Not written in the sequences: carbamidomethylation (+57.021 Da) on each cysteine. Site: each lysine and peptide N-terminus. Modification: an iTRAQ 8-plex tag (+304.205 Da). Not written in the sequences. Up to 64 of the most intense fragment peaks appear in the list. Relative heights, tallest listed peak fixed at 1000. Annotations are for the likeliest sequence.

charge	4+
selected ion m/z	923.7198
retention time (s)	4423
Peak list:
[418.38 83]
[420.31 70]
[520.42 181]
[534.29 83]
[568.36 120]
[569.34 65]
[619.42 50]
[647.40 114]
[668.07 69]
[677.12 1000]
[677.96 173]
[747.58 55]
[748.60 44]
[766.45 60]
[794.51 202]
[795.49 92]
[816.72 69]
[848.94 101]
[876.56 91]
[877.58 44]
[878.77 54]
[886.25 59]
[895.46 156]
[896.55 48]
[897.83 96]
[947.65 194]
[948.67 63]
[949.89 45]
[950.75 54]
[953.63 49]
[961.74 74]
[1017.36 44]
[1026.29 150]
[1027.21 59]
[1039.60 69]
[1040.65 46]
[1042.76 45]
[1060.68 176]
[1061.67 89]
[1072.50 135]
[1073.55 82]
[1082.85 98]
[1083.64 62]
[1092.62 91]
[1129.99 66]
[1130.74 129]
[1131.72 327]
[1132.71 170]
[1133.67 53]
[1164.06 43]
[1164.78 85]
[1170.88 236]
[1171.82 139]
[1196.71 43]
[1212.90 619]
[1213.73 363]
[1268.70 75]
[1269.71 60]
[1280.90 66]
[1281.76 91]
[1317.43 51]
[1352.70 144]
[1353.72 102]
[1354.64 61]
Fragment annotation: 568.36: y(6)+, 1039.60: y(10)+, 520.42: y(10)++, 1352.70: y(13)+, 677.12: y(13)++, 897.83: y(16)++, 961.74: y(17)++, 1026.29: y(18)++, 1082.85: y(19)++, 1164.06: y(20)++, 1212.90: y(21)++, 1092.62: y(29)+++, 418.38: b(1)+, 747.58: b(4)+, 876.56: b(5)+, 947.65: b(6)+, 1060.68: b(7)+, 1131.72: b(8)+, 1268.70: b(9)+, 1170.88: b(17)++, 1130.74: b(27)+++, 794.51: y(8)-NH3+, 795.49: y(8)-NH3+ M+1, 877.58: b(5)+ M+1, 948.67: b(6)+ M+1, 1040.65: y(10)+ M+1, 1061.67: b(7)+ M+1, 1132.71: b(8)+ M+1, 1353.72: y(13)+ M+1
Leading candidate: ITVEEALAHPYLEQYYDPTDEVSRPPAAGR
Match probability: 99%
Modifications: only the fixed ones; Error: +0.8 ppm; Intensity explained: 63%; Cleavages seen: 16 of 29; Stretches of unproven order: T2-E4, Y15-D17, P18-D20, E21-R24, P25-A27, A28-R30

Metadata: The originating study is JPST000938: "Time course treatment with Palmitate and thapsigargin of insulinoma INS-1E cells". The sample analysed here came from Rattus rattus. Sample details: material: INS-1E insulinoma cells; strain: INS-1E. The peptides result from digestion with trypsin. MS instrument: LTQ Orbitrap Velos | fragmentation: CID. Fragment masses are of low resolution, good to about 0.5 m/z.